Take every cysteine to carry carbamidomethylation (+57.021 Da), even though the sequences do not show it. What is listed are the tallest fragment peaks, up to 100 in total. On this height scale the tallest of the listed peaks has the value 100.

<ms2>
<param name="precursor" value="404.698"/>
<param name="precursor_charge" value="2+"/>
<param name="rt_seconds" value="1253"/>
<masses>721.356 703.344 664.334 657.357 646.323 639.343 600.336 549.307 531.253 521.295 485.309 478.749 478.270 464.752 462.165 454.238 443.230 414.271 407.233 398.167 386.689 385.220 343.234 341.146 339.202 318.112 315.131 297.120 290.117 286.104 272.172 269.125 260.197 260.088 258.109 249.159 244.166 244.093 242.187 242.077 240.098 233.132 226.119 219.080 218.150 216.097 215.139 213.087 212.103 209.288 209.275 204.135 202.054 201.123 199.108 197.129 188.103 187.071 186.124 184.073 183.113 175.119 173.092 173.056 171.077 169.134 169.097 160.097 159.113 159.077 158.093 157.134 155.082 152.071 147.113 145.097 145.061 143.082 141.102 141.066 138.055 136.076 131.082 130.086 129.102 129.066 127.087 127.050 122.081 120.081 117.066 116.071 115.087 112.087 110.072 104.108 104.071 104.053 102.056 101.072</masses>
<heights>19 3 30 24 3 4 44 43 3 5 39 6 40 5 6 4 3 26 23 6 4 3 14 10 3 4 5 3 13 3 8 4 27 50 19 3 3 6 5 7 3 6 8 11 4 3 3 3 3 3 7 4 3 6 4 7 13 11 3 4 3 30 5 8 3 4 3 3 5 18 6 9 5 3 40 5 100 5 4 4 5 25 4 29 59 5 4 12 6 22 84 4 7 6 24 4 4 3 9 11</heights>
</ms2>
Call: SGDAAM(ox)IK, high, 99%
Modified residues: oxidation on M6
Molecular formula: C32H57N9O13S
Calculated mass: 807.3797 Da
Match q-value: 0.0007
Measured neutral mass: 807.381 Da
Residues the ladder does not order: none
Peak assignments: 145.06 (b2) | 117.07 (a2) | 129.10 (y1-H2O) | 260.09 (b3) | 600.34 (y6-CH4SO) | 549.31 (y5) | 478.27 (y4) | 147.11 (y1) | 485.31 (y5-CH4SO) | 664.33 (y6) | 130.09 (y1-NH3) | 260.20 (y2) | 414.27 (y4-CH4SO) | 657.36 (y7-CH4SO) | 407.23 (y3) | 721.36 (y7) | 258.11 (int. DAA) | 159.08 (int. DA-CO) | 343.23 (y3-CH4SO) | 290.12 (int. AAM(ox)) | 127.05 (b2-H2O) | 219.08 (int. AM(ox)) | 187.07 (int. DA) | 173.06 (int. GD) | 115.09 (int. AA-CO) | 242.08 (b3-H2O) | 244.09 (int. GDA) | 242.19 (y2-H2O) | 143.08 (int. AA) | 315.13 (int. GDAA) | 703.34 (y7-H2O) | 104.05 (imm. M) | 646.32 (y6-H2O)

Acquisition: The sample comes from Macrostomum lignano. The study identifies the proteins behind temporary adhesion in the flatworm Macrostomum lignano. Adhesive footprints from intact and tail-amputated worms, deglycosylated tail tissue, and lectin PNA pull-downs with blocked-lectin controls were analysed by LC-MS/MS after digestion with different proteases. Conditions of this sample: strain: DV1. Digestion of the proteins employed trypsin. The measurements used Q Exactive as the mass spectrometer and HCD for fragmentation.